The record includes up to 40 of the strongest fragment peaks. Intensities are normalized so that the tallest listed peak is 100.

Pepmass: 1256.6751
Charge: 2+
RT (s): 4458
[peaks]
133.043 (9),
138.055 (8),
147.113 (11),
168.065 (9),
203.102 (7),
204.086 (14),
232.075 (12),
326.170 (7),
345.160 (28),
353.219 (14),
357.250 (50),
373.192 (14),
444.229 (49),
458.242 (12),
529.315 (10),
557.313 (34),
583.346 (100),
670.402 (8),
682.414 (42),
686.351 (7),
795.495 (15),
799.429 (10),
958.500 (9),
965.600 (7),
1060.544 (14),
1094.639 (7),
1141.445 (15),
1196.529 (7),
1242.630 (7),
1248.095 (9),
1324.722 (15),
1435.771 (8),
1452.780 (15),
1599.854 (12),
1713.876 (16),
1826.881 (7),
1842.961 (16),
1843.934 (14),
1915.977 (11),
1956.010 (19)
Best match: VIC[+57.0215]AILENFQTEEGIIVPEPLK [0.99]
Monoisotopic mass: 2511.3295 Da; Intensity explained: 80%; Source protein: Serine--tRNA ligase, cytoplasmic (sars1, Q6DRC0); Organism: Danio rerio
Fragment assignments:
| m/z | ion |
|---|---|
| 147.113 | y1 |
| 357.250 | y3 |
| 583.346 | y5 |
| 682.414 | y6 |
| 795.495 | y7 |
| 965.600 | y9 |
| 1094.639 | y10 |
| 1324.722 | y12 |
| 1452.780 | y13 |
| 1599.854 | y14 |
| 1713.876 | y15 |
| 1842.961 | y16 |
| 1956.010 | y17 |
| 373.192 | b3 |
| 444.229 | b4 |
| 557.313 | b5 |
| 670.402 | b6 |
| 799.429 | b7 |
| 1060.544 | b9 |
| 1435.771 | y13-17 |
| 529.315 | a5 |
| 232.075 | internal-C[+57.0215]A |
| 326.170 | internal-VPE |
| 345.160 | internal-IC[+57.0215]A |
| 458.242 | internal-IC[+57.0215]AI |
| 133.043 | imm(C(cam)) |

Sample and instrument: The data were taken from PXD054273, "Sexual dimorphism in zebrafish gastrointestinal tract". In terms of species, the sample is from Danio rerio. Conditions of this sample: material: gastrointestinal tract. The proteins had been digested by trypsin. The measurements used Q Exactive HF as the mass spectrometer and HCD for fragmentation.